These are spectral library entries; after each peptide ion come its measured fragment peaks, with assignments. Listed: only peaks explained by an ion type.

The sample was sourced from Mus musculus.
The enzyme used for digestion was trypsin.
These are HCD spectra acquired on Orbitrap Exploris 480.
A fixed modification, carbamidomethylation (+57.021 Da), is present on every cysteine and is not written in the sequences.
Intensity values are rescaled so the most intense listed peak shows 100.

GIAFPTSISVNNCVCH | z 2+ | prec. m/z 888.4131
[
'110.071' '9' [imm. H]
'120.081' '31' [imm. F]
'143.118' '32' [a2]
'156.076' '15' [y1]
'171.113' '69' [b2]
'199.107' '11' [internal PT]
'201.123' '5' [internal SI]
'242.150' '100' [b3]
'268.129' '15' [internal PTS-H2O]
'286.139' '8' [internal PTS]
'298.098' '5' [y2-H2O]
'316.107' '22' [y2]
'361.224' '11' [a4]
'389.220' '5' [b4]
'415.177' '8' [y3]
'575.208' '12' [y4]
'689.249' '14' [y5]
'694.307' '17' [y12 2+]
'786.266' '5' [y6-NH3]
'803.291' '30' [y6]
'902.358' '17' [y7]
'972.360' '6' [y8-NH3]
'989.391' '50' [y8]
'1102.475' '12' [y9]
'1189.505' '21' [y10]
'1290.556' '14' [y11]
'1369.604' '5' [y12-H2O]
'1370.585' '10' [y12-NH3]
'1387.609' '63' [y12]
]
Assignment confidence: 99%

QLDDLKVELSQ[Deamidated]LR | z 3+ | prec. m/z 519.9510
[
'175.119' '67' [y1]
'214.154' '23' [a2]
'225.124' '13' [b2-NH3]
'271.177' '15' [y2-NH3]
'288.203' '59' [y2]
'397.725' '13' [b7-H2O 2+]
'417.246' '15' [y3]
'454.192' '58' [b4-H2O]
'455.178' '37' [b4-NH3]
'487.290' '20' [y8 2+]
'504.278' '75' [y4]
'567.278' '33' [b5-H2O]
'568.266' '18' [b5-NH3]
'617.361' '68' [y5]
'658.859' '13' [y11 2+]
'695.372' '16' [b6-H2O]
'746.405' '100' [y6]
'795.420' '19' [b7-NH3]
'845.473' '86' [y7]
'924.472' '15' [b8-NH3]
'973.567' '15' [y8]
]
Assignment confidence: 99%

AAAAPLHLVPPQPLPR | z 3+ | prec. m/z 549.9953
[
'110.071' '100' [imm. H]
'115.087' '58' [a2]
'143.081' '48' [b2]
'175.119' '55' [y1]
'214.118' '25' [b3]
'255.144' '13' [y2-NH3]
'272.173' '13' [y2]
'348.204' '13' [internal PLH]
'402.741' '32' [y7 2+]
'461.288' '18' [internal PLHL]
'462.269' '35' [b10-H2O 2+]
'482.308' '73' [y4]
'560.354' '13' [internal PLHLV]
'707.421' '27' [y6]
'745.438' '13' [b8]
'804.471' '92' [y7]
'844.508' '16' [b9]
'903.544' '28' [y8]
'1016.639' '14' [y9]
]
Assignment confidence: 99%

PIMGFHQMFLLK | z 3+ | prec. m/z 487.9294
[
'110.071' '65' [imm. H]
'120.081' '100' [imm. F]
'129.102' '70' [y1-H2O]
'130.086' '51' [y1-NH3]
'147.113' '64' [y1]
'183.149' '89' [a2]
'211.143' '33' [b2]
'260.196' '33' [y2]
'392.197' '11' [internal MFL]
'406.199' '28' [b7 2+]
'458.752' '15' [y7 2+]
'471.713' '15' [b8 2+]
'473.194' '9' [internal MGFH]
'626.314' '15' [y10 2+]
'651.382' '8' [y5]
'683.328' '9' [b6]
'779.440' '12' [y6]
'916.495' '11' [y7]
]
Assignment confidence: 99%